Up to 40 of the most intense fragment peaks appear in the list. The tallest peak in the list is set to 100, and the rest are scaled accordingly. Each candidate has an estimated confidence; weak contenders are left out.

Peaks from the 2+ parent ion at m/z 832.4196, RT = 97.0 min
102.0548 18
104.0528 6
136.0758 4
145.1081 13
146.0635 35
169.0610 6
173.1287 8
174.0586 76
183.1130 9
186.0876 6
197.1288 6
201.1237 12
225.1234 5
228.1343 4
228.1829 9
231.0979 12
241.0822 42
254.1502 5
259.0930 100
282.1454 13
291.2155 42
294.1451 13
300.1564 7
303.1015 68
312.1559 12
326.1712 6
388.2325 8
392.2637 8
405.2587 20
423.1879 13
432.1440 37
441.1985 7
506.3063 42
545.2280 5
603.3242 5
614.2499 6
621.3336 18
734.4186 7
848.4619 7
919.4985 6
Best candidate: [+42.0106]-MEEISLANLDTNK[+144.1021]
Confidence: very high
Mods: acetylation on the N-terminus and an iTRAQ 4-plex tag on K13
Chemical formula: C67[13C]3H118N17[15N]O26S
Monoisotopic mass: 1662.8256 Da
Error: -0.6 ppm
Share of listed intensity explained: 84%
Source protein: Ataxin-7-like protein 3B (ATXN7L3B, Q96GX2)
Position in protein: 1-13
Organism: Homo sapiens
Precursor neutral mass: 1662.825 Da
Order not fixed by the main ion series: S5-L6
Fragment annotation:
259.0930: int(EE)
174.0586: b(1)+
303.1015: b(2)+
291.2155: y(1)+
506.3063: y(3)+
241.0822: int(EE-H2O)
432.1440: b(3)+
146.0635: a(1)+
405.2587: y(2)+
102.0548: imm E
621.3336: y(4)+
145.1081: intact tag
201.1237: int(IS)
231.0979: int(EE-CO)
183.1130: int(IS-H2O)
173.1287: int(IS-CO)
388.2325: y(2)-NH3+
734.4186: y(5)+
848.4619: y(6)+
919.4985: y(7)+
104.0528: imm M
614.2499: b(5)-H2O+
186.0876: int(AN)
603.3242: y(4)-H2O+
545.2280: b(4)+
228.1343: int(NL)

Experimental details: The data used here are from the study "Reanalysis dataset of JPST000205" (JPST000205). The sample was obtained from Homo sapiens. Recorded for this sample: strain: HCT116; material: cells; health: colorectal cancer; itraq mix: metastatic clone (116, 117) vs non-metastatic parent clone (114, 115). Proteins were cut into peptides with trypsin. Acquired on LTQ Orbitrap Velos.